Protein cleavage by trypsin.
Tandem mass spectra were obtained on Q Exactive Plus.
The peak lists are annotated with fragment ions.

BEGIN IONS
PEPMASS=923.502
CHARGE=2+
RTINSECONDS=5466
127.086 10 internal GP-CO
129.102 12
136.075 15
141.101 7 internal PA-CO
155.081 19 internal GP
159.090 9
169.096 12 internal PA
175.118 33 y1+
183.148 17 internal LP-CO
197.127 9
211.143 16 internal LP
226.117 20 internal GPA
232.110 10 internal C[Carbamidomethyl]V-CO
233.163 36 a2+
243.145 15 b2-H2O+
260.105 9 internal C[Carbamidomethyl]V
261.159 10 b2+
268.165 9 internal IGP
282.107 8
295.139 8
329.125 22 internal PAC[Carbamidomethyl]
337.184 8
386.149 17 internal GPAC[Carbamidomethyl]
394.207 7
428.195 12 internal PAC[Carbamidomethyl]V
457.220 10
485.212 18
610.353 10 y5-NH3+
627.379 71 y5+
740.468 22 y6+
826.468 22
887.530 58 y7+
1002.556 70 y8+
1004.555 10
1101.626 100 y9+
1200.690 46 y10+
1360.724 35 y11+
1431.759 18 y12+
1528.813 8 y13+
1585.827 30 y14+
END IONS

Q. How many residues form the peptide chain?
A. Length: 16 residues.

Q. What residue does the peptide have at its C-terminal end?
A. Arginine (R).

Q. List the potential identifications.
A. FIGPAC[Carbamidomethyl]VVDFLPLLER
Estimated confidence: 99%
Not ruled out: none found

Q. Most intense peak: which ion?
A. The peak at m/z 1101.626 is y9+: the last 9 residues (VDFLPLLER), charge 1+.

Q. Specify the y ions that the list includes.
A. y1, y5, y6, y7, y8, y9, y10, y11, y12, y13 and y14.

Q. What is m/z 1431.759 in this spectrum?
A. The identity of the m/z 1431.759 peak is y12+: the last 12 residues (ACVVDFLPLLER), charge 1+.

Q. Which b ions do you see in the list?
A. b2.